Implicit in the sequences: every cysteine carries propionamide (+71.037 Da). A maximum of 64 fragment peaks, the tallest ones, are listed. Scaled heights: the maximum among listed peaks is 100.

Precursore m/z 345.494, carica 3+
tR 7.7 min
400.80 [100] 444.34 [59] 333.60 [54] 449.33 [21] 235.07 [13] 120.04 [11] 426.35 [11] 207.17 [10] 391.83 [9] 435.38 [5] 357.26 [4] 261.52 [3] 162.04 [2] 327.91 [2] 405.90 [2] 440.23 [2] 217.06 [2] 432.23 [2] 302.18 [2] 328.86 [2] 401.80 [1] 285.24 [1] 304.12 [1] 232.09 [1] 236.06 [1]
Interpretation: FSSGSHAEGR, 99%
Modified residues: none
Calculated mass: 1033.4577 Da
Cleavages seen: 3 of 9
Order not fixed by the main ion series: G4-R10
Annotated peaks: 357.26: y7++; 400.80: y8++; 444.34: y9++; 235.07: b2; 391.83: y8-H2O++; 435.38: y9-H2O++; 207.17: a2; 120.04: immonium F

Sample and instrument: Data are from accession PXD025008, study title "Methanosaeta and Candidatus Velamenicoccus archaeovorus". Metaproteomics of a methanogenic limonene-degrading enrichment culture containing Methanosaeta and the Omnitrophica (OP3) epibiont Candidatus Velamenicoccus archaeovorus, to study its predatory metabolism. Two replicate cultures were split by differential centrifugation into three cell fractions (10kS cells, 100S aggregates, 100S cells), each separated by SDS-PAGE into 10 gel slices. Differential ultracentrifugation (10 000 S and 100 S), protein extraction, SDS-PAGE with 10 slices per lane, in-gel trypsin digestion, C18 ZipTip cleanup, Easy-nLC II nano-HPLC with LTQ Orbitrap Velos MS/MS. Sample details: run type: fraction series; organism: Methanosaeta and Candidatus Velamenicoccus archaeovorus (enrichment culture); material: cells; medium: methanogenic medium with limonene as carbon source; extract: 10 000 S pellet (10kS cells); fraction: gel slice 04. Digestion was done with trypsin. The spectra come from LTQ Orbitrap Velos, and fragmentation was by CID. Fragment tolerance: 0.5 m/z.